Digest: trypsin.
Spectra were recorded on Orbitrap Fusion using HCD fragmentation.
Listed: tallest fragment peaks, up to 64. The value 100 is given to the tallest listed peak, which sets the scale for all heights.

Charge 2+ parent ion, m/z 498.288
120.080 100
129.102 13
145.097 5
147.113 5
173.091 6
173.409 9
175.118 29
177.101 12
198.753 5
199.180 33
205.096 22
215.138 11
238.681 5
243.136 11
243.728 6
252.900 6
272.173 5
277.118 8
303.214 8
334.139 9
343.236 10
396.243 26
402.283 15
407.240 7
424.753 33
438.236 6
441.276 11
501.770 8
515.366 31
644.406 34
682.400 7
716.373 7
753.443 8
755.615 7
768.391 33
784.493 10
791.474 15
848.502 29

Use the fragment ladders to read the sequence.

The precursor appears at m/z 498.288 with charge 2+; its neutral mass is 994.561 Da.

y ladder, read from the C-terminal end, beginning with water plus a proton (19.018):
y1 175.118: +156.100 = R
y2 303.214: +128.096 = K
y3 402.283: +99.069 = V
y4 515.366: +113.083 = L/I
y5 644.406: +129.040 = E
y6 791.474: +147.068 = F
y7 848.502: +57.028 = G
Step from the last y ion to MH+: 147.07 = F

matched_peptide = FGFELVKR; calculated_mass = 994.560 Da. Telling L from I takes more than these masses.

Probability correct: 99%
Ion assignments: 120.080 = F immonium; 175.118 = y1; 177.101 = a2; 205.096 = b2; 277.118 = internal-FE; 303.214 = y2; 334.139 = internal-GFE; 396.243 = y6^2; 402.283 = y3; 424.753 = y7^2; 515.366 = y4; 644.406 = y5; 791.474 = y6; 848.502 = y7